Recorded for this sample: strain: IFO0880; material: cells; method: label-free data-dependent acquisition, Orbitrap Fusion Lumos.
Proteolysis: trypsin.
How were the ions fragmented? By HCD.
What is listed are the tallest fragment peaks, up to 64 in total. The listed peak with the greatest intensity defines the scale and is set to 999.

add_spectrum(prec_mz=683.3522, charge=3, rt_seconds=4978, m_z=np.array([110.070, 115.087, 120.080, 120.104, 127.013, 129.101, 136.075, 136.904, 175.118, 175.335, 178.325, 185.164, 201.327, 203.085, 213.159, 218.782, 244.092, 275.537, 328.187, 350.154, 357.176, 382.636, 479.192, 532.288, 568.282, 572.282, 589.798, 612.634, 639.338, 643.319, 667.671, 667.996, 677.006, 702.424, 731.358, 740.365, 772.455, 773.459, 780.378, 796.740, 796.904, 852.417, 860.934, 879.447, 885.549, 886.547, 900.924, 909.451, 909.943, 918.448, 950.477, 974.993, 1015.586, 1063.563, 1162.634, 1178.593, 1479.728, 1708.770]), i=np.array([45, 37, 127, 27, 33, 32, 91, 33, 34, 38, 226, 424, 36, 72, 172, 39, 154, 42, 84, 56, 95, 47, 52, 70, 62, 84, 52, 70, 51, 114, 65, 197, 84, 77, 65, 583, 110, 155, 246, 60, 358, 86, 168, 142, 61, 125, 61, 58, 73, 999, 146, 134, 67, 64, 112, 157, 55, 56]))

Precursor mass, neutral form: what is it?
2047.035 Da, i.e. (m/z − 1.00728) × 3.

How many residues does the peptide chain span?
It has 18 residues.

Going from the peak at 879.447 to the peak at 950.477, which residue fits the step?
That is a gap of 71.030, so it matches alanine (A) (residue mass 71.037).

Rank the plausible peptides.
VLDQLDSVDLAVHASFYR, probability 99%

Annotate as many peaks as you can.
[(918.448, "y16++"), (740.365, "y13++"), (185.164, "a2+"), (796.904, "y14++"), (780.378, "y6+"), (213.159, "b2+"), (860.934, "y15++"), (1178.593, "y10+"), (244.092, "int(DQ)"), (950.477, "y8+"), (879.447, "y7+"), (974.993, "y17++"), (120.080, "imm(F)"), (643.319, "y5+"), (357.176, "int(LDQ)"), (136.075, "imm(Y)"), (852.417, "y15-NH3++"), (572.282, "y4+"), (328.187, "b3+"), (909.943, "y16-NH3++"), (532.288, "y9++"), (612.634, "y16+++"), (731.358, "y13-H2O++"), (1063.563, "y9+"), (909.451, "y16-H2O++"), (1479.728, "y13+"), (589.798, "y10++"), (639.338, "y11++"), (110.070, "imm(H)"), (175.118, "y1+")]